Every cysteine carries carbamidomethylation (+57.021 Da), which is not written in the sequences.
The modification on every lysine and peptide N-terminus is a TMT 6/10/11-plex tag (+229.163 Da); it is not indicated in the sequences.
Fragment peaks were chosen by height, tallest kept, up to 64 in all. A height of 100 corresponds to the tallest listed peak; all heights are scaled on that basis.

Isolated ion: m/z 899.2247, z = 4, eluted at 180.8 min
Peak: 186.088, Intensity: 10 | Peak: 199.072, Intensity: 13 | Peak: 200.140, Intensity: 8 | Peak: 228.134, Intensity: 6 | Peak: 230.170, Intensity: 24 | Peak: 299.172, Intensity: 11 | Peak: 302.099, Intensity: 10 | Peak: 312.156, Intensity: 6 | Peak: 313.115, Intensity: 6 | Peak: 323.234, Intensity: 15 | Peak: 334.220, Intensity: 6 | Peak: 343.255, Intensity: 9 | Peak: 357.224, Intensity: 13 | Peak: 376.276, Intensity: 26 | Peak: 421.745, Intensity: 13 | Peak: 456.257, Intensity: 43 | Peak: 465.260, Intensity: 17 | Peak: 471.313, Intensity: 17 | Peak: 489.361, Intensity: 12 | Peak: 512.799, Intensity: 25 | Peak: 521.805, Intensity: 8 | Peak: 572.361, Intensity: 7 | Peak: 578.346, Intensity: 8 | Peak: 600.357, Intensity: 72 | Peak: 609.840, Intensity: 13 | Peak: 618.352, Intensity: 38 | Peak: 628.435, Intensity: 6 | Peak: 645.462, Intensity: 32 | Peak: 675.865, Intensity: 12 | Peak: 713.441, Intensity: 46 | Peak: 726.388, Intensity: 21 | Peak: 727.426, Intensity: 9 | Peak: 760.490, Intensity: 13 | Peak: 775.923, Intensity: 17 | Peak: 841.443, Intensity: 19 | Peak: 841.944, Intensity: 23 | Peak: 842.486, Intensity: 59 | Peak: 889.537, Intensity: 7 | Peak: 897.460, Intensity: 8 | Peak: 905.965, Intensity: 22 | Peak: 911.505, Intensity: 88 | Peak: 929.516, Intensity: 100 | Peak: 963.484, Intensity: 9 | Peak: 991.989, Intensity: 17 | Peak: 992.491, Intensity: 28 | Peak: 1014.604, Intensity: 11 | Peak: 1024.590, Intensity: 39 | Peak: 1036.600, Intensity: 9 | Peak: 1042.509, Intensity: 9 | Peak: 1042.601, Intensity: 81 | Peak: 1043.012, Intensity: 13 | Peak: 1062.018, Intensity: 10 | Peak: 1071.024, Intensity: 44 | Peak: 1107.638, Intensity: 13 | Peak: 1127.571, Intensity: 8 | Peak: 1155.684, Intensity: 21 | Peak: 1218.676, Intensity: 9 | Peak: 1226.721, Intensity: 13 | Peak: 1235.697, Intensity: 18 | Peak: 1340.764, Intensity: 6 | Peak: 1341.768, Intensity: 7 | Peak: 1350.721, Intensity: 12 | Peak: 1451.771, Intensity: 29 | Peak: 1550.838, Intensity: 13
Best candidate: LQELESLIANLGTGDEMVTDQAFEDRLK
Assignment confidence: 99%
Lower-ranked matches: n/a
Mass error: -0.1 ppm
Intensity explained: 87%
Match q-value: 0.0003
Protein match: Laminin subunit gamma-1 (LAMC1, P11047)
Residues: 1049-1076
Taxon: Homo sapiens
Order not shown by the fragments: none
What each peak is:
y1: 376.276
y2: 489.361
y3: 645.462
y3^2: 323.234
y4: 760.490
y5: 889.537
y6: 1036.600
y7: 1107.638
y8: 1235.697
y8^2: 618.352
y9: 1350.721
y9^2: 675.865
y10: 1451.771
y10^2: 726.388
y11: 1550.838
y11^2: 775.923
y12^2: 841.443
y13^2: 905.965
y14^2: 963.484
y15^2: 991.989
y16^2: 1042.509
y17^2: 1071.024
y18^2: 1127.571
b1: 343.255
b2: 471.313
b3: 600.357
b4: 713.441
b5: 842.486
b6: 929.516
b7: 1042.601
b8: 1155.684
b9: 1226.721
b10: 1340.764
y3-NH3: 628.435
y8-NH3: 1218.676
y8-NH3^2: 609.840
y13-NH3^2: 897.460
y17-H2O^2: 1062.018
b6-H2O: 911.505
b7-H2O: 1024.590
a3: 572.361
a7: 1014.604
internal AN: 186.088
internal NL-CO: 200.140
internal NL: 228.134
internal IAN: 299.172
internal GDE: 302.099
cleaved tag: 230.170
y12^2 M+1: 841.944
y15^2 M+1: 992.491
y16^2 M+1: 1043.012
b10 M+1: 1341.768

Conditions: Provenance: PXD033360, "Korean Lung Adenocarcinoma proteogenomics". The sample originates from Homo sapiens. Proteogenomic study of lung adenocarcinoma in never-smokers lacking EGFR and ALK alterations, integrating genome, transcriptome and TMT-based proteome and phosphoproteome of tumors and adjacent normal tissue. Tumors were classified into proliferation, immune, angiogenesis and metabolism subgroups with distinct outcomes. Each run is one high-pH fraction of a TMT 10-plex set mixing several patients' samples. Sample details: material: lung tissue; clinical group: never-smoker lung adenocarcinoma without EGFR or ALK alteration; extract: tryptic peptides, high-pH reversed-phase fraction, global proteome; fraction: 22. Proteolysis was carried out with trypsin. Fragmentation was carried out by HCD, with Q Exactive as the instrument.